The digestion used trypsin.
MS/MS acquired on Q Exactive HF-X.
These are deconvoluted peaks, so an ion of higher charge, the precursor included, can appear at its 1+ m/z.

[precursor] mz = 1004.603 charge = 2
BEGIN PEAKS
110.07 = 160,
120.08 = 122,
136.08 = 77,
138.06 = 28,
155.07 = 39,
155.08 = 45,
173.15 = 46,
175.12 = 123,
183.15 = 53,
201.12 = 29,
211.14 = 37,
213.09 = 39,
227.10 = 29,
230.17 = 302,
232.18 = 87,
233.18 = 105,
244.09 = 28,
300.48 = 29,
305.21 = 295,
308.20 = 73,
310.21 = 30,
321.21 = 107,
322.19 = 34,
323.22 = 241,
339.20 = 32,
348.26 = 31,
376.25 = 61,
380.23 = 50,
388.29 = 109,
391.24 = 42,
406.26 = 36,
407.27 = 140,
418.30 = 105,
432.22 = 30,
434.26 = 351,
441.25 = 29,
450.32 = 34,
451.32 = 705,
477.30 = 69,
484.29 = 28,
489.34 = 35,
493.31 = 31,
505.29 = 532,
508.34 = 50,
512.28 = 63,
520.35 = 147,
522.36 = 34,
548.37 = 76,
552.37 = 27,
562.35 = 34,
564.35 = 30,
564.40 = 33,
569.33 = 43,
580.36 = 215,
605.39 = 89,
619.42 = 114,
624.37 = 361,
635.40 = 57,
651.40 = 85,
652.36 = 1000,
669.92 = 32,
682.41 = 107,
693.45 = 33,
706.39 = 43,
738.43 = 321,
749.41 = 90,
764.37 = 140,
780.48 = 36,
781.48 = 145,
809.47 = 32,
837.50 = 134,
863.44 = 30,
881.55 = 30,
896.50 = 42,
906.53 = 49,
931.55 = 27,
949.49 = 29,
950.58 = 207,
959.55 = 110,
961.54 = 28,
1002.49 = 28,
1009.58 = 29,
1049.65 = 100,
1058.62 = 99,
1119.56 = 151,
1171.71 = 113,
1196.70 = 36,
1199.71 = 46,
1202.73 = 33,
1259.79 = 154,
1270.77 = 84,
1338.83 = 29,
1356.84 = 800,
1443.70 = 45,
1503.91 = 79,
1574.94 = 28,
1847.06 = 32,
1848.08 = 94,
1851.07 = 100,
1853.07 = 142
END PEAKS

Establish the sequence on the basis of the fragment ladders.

With m/z 1004.603 and charge 2+, the precursor has a neutral mass of 2007.191 Da.

Take water plus a proton (19.018) as the start and read the y series from the C-terminus:
y1 451.32: +432.30 = K(+304.21)
y2 580.36: +129.04 = tentatively E
y3 651.40: +71.04 = A
y4 738.43: +87.03 = S
y5 837.50: +99.07 = V
y6 950.58: +113.08 = L/I
y7 1049.65: +99.07 = V
y9 1259.79: +210.14 = perhaps L/I + P (order unknown)
y10 1356.84: +97.05 = P
y11 1503.91: +147.07 = F
y12 1574.94: +71.03 = A
Gap between the last y ion and the whole peptide (MH+): 433.26 = E with the terminal +304.21

b series | from N-terminus | start H+ (1.007):
b1 434.26: +433.25 = E with the terminal +304.21
b2 505.29: +71.03 = A
b3 652.36: +147.07 = F
b4 749.41: +97.05 = P
b6 959.55: +210.14 = perhaps L/I + P (order unknown)
b7 1058.62: +99.07 = V
b8 1171.71: +113.09 = L/I
b9 1270.77: +99.06 = V

From these steps alone: [TMTpro]-EAFP[210.14 Da]VLVSA[129.04 Da]K[TMTpro]. Mass does not tell L from I, so L stands for either.

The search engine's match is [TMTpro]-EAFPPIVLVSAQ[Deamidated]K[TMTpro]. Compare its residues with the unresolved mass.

210.14 = PI (calculated 210.137)
129.04 = Q[Deamidated] (calculated 129.043)
The peptide's calculated mass is 2007.190 Da.

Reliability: almost certain
What each peak is: imm. F at 120.08 | internal PI-28 at 183.15 | internal PI at 211.14 | intact tag at 305.21 | internal PPI at 308.20 | internal PIV at 310.21 | a1 at 406.26 | internal PPIV at 407.27 | b1 at 434.26 | y1 at 451.32 | a2 at 477.30 | b2 at 505.29 | internal PPIVL at 520.35 | y2-18 at 562.35 | y2 at 580.36 | internal PPIVLV at 619.42 | a3 at 624.37 | y3 at 651.40 | b3 at 652.36 | y10-18^2 at 669.92 | y4 at 738.43 | b4 at 749.41 | y5 at 837.50 | a6 at 931.55 | y6 at 950.58 | b6 at 959.55 | y7 at 1049.65 | b7 at 1058.62 | b8 at 1171.71 | y9 at 1259.79 | b9 at 1270.77 | y10-18 at 1338.83 | y10 at 1356.84 | y11 at 1503.91 | y12 at 1574.94